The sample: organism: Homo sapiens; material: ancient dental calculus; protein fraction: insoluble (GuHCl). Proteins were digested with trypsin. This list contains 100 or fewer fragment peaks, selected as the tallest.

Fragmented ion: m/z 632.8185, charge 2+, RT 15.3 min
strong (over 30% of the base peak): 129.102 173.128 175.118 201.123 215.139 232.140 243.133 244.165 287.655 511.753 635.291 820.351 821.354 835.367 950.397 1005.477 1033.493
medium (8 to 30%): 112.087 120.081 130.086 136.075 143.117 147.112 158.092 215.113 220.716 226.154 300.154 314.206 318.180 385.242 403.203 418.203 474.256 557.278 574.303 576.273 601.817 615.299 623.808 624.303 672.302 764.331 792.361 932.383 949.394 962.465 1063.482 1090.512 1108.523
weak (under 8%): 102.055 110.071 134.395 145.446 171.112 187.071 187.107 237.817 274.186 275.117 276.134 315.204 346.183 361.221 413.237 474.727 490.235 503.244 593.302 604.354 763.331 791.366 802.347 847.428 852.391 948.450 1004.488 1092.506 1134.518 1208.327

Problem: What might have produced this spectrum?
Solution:
#1 LEGLYDRGEGR - almost certain, 99%

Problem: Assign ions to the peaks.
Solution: 175.118 is y1, 232.140 is y2, 418.203 is y4, 574.303 is y5, 287.655 is y5^2+, 852.391 is y7, 511.753 is y9^2+, 576.273 is y10^2+, 243.133 is b2, 300.154 is b3, 413.237 is b4, 847.428 is b7, 1033.493 is b9, 1090.512 is b10, 158.092 is y1-NH3, 215.113 is y2-NH3, 557.278 is y5-NH3, 672.302 is y6-NH3, 835.367 is y7-NH3, 948.450 is y8-NH3, 474.727 is y8-NH3^2+, 1004.488 is y9-H2O, 1005.477 is y9-NH3, 503.244 is y9-NH3^2+, 1134.518 is y10-NH3, 215.139 is a2, 385.242 is a4, 623.808 is prec-H2O^2+, 624.303 is prec-NH3^2+, 143.117 is int(GL-CO), 171.112 is int(GL), 187.071 is int(EG), 102.055 is imm E, 112.087 is imm R-NH3, 136.075 is imm Y

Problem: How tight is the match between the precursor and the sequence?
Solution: That is an error of +1.3 ppm, since the calculated m/z is 632.8177.